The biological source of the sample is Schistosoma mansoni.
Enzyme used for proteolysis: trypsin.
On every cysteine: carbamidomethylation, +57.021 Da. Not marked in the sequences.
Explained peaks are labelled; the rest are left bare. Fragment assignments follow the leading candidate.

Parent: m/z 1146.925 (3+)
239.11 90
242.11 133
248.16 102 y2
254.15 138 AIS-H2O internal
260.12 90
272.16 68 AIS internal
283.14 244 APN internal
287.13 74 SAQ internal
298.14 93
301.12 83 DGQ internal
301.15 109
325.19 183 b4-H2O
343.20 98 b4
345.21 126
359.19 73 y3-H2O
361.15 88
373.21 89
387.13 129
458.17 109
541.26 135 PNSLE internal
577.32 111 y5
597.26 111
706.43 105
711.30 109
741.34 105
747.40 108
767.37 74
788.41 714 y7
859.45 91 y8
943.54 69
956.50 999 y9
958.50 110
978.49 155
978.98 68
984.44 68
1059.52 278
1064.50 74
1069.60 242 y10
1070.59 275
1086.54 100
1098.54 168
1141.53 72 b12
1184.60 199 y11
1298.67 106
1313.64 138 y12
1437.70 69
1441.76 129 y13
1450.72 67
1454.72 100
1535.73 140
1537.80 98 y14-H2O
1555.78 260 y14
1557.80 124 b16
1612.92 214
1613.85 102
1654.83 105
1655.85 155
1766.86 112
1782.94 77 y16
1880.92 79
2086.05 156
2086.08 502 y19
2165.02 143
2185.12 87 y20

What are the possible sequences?
AAISAQGEDGQLLVGFVQVNKEDLPAPNSLETK (almost certain, 99%)

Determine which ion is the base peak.
The peak at m/z 956.50 is y9: the last 9 residues (PAPNSLETK), charge 1+.